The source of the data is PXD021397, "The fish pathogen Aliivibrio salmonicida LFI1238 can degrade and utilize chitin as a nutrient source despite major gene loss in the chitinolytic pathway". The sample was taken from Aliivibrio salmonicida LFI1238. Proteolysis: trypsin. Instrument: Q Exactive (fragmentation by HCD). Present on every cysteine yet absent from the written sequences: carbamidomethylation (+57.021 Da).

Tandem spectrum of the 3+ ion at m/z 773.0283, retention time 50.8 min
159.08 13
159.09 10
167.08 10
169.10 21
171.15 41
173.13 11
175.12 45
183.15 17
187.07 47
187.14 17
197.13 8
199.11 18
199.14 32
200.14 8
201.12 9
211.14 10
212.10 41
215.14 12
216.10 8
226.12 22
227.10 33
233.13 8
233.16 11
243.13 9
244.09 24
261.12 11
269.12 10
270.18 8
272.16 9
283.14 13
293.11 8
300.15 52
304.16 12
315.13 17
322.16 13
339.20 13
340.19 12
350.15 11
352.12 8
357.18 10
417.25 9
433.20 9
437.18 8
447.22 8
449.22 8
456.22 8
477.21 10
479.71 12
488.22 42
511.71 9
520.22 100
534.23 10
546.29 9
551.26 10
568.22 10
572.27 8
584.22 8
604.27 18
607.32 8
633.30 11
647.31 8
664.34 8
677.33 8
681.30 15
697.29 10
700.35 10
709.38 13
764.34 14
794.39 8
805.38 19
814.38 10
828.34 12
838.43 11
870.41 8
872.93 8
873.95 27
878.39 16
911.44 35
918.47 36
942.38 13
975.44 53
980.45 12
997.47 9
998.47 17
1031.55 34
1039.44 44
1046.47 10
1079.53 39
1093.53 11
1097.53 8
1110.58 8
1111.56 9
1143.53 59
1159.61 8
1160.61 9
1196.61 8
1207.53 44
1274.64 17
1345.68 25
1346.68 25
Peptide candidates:
1. GELFGPNGPQLPAPNM(+15.99)LMM(+15.99)DR 0.65
2. GELFGPNGPQLPAPNMLM(+15.99)M(+15.99)DR 0.25
3. GELFGPNGPQLPAPNM(+15.99)LM(+15.99)MDR 0.05
The peaks do not settle the modification site.
Taxon: Aliivibrio salmonicida
Ions assigned for the first candidate: 159.08 [a2], 175.12 [y1], 187.07 [b2], 269.12 [int GPN], 272.16 [a3], 283.14 [int GPQ], 300.15 [b3], 339.20 [int PQL], 437.18 [y3], 447.22 [b4], 488.22 [y8-CH4SO++], 511.71 [y8-NH3++], 520.22 [y8++], 568.22 [y4], 572.27 [y10-CH4SO++], 604.27 [y10++], 607.32 [int PNGPQL], 681.30 [y5], 764.34 [y6-CH4SO], 828.34 [y6], 878.39 [y7-CH4SO], 942.38 [y7], 975.44 [y8-CH4SO], 980.45 [b10-NH3], 997.47 [b10], 1039.44 [y8], 1046.47 [y9-CH4SO], 1093.53 [b11-NH3], 1143.53 [y10-CH4SO], 1207.53 [y10]
Further peaks fit a co-eluting peptide: VVANQIIQMLEER [z=2] - 199.14 [b2], 270.18 [b3], 304.16 [y2], 433.20 [y3], 546.29 [y4], 677.33 [y5], 805.38 [y6], 918.47 [y7], 1031.55 [y8], 1159.61 [y9]